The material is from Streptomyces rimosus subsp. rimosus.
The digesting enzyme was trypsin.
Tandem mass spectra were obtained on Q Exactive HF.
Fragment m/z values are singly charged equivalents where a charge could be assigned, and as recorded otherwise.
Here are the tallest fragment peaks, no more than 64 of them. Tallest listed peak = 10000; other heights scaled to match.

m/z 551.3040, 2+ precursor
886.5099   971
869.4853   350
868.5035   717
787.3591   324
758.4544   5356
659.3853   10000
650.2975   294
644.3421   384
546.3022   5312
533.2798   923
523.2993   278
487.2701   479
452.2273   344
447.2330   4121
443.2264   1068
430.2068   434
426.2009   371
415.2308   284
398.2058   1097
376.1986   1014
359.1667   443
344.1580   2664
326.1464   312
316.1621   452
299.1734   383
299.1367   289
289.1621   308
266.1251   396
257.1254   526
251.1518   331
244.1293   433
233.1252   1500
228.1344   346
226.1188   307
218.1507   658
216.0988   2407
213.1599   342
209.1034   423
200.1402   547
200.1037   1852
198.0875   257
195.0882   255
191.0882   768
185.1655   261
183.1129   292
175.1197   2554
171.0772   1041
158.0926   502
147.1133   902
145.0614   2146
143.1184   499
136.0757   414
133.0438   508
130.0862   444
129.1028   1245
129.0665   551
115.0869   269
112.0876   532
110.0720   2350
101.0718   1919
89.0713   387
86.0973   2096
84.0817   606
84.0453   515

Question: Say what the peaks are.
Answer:
  84.0453 imm Q-NH3
  86.0973 imm L/I
  101.0718 imm Q
  112.0876 imm R-NH3
  129.0665 internal GA
  145.0614 b2
  158.0926 y1-NH3
  175.1197 y1
  185.1655 internal VL-CO
  198.0875 b3-H2O
  200.1037 internal AQ
  200.1402 internal QV-CO
  213.1599 internal VL
  216.0988 b3
  228.1344 internal QV
  257.1254 internal GAQ
  289.1621 y2
  299.1734 internal AQV
  316.1621 a4
  326.1464 b4-H2O
  344.1580 b4
  359.1667 y3-NH3
  376.1986 y3
  415.2308 a5
  426.2009 b5-NH3
  430.2068 y4-NH3
  443.2264 b5
  447.2330 y4
  546.3022 y5
  659.3853 y6
  758.4544 y7
  868.5035 y8-H2O
  869.4853 y8-NH3
  886.5099 y8

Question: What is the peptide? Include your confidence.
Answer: SGAQVLVASNR, 99%

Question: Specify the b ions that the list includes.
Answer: b2, b3, b4 and b5.